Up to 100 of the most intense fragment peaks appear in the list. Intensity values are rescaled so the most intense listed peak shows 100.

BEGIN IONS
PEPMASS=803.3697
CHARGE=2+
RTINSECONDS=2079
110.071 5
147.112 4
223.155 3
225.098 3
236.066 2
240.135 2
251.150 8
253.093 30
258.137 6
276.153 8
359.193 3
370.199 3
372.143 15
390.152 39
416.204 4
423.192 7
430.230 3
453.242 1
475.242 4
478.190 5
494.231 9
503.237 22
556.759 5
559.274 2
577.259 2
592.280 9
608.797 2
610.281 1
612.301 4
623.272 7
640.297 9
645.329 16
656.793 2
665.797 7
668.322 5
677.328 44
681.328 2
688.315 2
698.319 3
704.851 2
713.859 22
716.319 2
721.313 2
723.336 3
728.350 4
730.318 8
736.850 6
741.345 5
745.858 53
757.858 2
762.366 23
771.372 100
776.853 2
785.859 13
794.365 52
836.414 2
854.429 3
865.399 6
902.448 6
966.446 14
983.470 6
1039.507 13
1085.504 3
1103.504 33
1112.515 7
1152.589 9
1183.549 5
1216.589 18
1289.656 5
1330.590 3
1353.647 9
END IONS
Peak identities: 147.112 y1; 276.153 y2; 423.192 y3; 494.231 y4; 623.272 y5; 865.399 y7; 966.446 y8; 1103.504 y9; 1216.589 y10; 608.797 y10++; 1353.647 y11; 677.328 y11++; 745.858 y12++; 253.093 b2; 390.152 b3; 503.237 b4; 640.297 b5; 741.345 b6; 854.429 b7; 983.470 b8; 1112.515 b9; 556.759 b9++; 1183.549 b10; 592.280 b10++; 1330.590 b11; 665.797 b11++; 730.318 b12++; 359.193 y3-CH4SO; 430.230 y4-CH4SO; 559.274 y5-CH4SO; 688.315 y6-CH4SO; 902.448 y8-CH4SO; 1039.507 y9-CH4SO; 1085.504 y9-H2O; 1152.589 y10-CH4SO; 1289.656 y11-CH4SO; 645.329 y11-CH4SO++; 668.322 y11-H2O++; 713.859 y12-CH4SO++; 736.850 y12-H2O++; 372.143 b3-H2O; 723.336 b6-H2O; 836.414 b7-H2O; 656.793 b11-H2O++; 721.313 b12-H2O++; 225.098 a2; 475.242 a4; 612.301 a5; 771.372 parent-CH4SO++; 794.365 parent-H2O++; 223.155 int HL-CO; 251.150 int HL; 110.071 imm H
Best match: DHHLHTLEEAM[+15.9949]EK 99%
Mods: oxidation on M11
Formula: C67H104N20O24S
Calculated monoisotopic mass: 1604.7253 Da
Matched intensity: 89%
Backbone bonds with an ion: 12 of 12
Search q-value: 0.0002
Species: Heligmosomoides polygyrus
Residues whose order the peaks leave open: none

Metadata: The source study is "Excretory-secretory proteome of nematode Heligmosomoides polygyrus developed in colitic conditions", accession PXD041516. Sample organism: Heligmosomoides polygyrus bakeri. Conditions of this sample: material: excretory-secretory products; time: L4 stage (6 days post infection). Protease for the digest: trypsin. The peptides were measured on LTQ Orbitrap Elite.